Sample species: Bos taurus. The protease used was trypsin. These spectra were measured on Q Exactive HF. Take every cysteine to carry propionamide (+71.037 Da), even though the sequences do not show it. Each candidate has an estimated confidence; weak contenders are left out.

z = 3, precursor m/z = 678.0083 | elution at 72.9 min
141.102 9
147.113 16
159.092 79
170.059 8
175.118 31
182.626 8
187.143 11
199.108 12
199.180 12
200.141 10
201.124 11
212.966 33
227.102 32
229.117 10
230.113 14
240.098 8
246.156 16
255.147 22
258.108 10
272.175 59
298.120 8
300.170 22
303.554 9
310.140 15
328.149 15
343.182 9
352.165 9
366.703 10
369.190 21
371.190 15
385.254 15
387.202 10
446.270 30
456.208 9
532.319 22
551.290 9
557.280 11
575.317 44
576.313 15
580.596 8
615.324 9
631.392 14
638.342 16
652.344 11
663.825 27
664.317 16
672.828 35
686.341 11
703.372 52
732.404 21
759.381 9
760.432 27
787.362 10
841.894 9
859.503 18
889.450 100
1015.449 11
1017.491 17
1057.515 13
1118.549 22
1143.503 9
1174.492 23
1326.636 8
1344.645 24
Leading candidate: WLSTSIPETQWQESLAR, 0.99
Formula: C91H138N24O29
From protein: Fatty acid synthase (FASN, Q71SP7)
Location: 712-728
Organism: Bos taurus
Residues whose order the peaks leave open: W1-L2, T4-I6, P7-E8, T9-Q10, S14-L15
Fragment ions: immonium W 159.092 | y1+ 175.118 | int. PE-CO 199.108 | int. LS 201.124 | int. PE 227.102 | int. TQ 230.113 | int. QE-H2O 240.098 | y2+ 246.156 | int. QE 258.108 | a2+ 272.175 | b2+ 300.170 | int. PET-H2O 310.140 | int. PET 328.149 | y6-H2O++ 343.182 | b3-H2O+ 369.190 | b3+ 387.202 | y4+ 446.270 | int. PETQ 456.208 | y5+ 575.317 | y11-H2O++ 663.825 | y11-NH3++ 664.317 | y11++ 672.828 | y6-NH3+ 686.341 | y6+ 703.372 | y7+ 889.450 | y9+ 1118.549 | y11-H2O+ 1326.636 | y11+ 1344.645